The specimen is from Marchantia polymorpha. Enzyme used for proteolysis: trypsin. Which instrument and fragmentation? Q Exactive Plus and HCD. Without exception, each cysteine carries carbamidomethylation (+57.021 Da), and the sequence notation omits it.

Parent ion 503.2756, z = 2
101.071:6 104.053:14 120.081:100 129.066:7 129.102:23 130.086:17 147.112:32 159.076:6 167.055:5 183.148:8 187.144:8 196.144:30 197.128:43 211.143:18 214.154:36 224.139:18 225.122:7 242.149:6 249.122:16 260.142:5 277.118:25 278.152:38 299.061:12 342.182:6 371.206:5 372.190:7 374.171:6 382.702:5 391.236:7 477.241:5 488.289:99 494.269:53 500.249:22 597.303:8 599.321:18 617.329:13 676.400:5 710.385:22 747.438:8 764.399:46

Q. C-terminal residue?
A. Lysine, K.

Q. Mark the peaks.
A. 147.11 y1+, 278.15 y2+, 391.24 y3+, 488.29 y4+, 617.33 y5+, 764.40 y6+, 382.70 y6++, 242.15 b2+, 129.10 y1-H2O+, 130.09 y1-NH3+, 260.14 y2-H2O+, 599.32 y5-H2O+, 224.14 b2-H2O+, 225.12 b2-NH3+, 371.21 b3-H2O+, 372.19 b3-NH3+, 500.25 b4-H2O+, 597.30 b5-H2O+, 710.39 b6-H2O+, 101.07 a1+, 214.15 a2+, 494.27 p-H2O++, 183.15 PL-CO internal, 211.14 PL internal, 249.12 FE-CO internal, 277.12 FE internal, 342.18 PLM internal, 374.17 FEP internal, 104.05 immonium M, 120.08 immonium F

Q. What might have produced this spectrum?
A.
1) QLFEPLMK [almost certain, 99%]

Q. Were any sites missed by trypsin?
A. No site was missed.